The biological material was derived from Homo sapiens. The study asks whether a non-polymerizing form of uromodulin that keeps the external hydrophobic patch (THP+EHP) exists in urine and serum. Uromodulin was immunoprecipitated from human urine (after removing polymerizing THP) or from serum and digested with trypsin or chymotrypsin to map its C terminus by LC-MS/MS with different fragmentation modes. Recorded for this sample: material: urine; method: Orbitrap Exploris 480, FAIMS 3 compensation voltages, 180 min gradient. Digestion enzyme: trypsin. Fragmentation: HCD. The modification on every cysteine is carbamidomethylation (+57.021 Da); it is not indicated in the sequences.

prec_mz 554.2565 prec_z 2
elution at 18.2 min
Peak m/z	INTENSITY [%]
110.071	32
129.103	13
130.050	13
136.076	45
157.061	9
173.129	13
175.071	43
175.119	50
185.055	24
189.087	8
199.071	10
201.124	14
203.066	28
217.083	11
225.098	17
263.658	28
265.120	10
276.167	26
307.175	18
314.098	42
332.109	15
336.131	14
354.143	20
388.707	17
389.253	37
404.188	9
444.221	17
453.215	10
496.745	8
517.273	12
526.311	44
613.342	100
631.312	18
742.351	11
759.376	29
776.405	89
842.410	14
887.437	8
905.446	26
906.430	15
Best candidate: DSEYSHLTR
Chance of being right: 99%
Molecular formula: C46H70N14O18; Share of listed intensity explained: 80%; Cleavages seen: 8 of 8; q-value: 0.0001; Protein's organism: Homo sapiens; Measured neutral mass: 1106.498 Da; Order taken from the database: none
Annotation:
m/z 110.071: immonium H
m/z 136.076: immonium Y
m/z 175.071: a2+
m/z 175.119: y1+
m/z 185.055: b2-H2O+
m/z 189.087: internal SE-CO
m/z 199.071: internal SE-H2O
m/z 203.066: b2+
m/z 217.083: internal SE
m/z 225.098: internal SH
m/z 263.658: y4++
m/z 276.167: y2+
m/z 307.175: y5++
m/z 314.098: b3-H2O+
m/z 332.109: b3+
m/z 388.707: y6++
m/z 389.253: y3+
m/z 444.221: y7-H2O++
m/z 496.745: y8++
m/z 526.311: y4+
m/z 613.342: y5+
m/z 759.376: y6-NH3+
m/z 776.405: y6+
m/z 887.437: y7-H2O+
m/z 905.446: y7+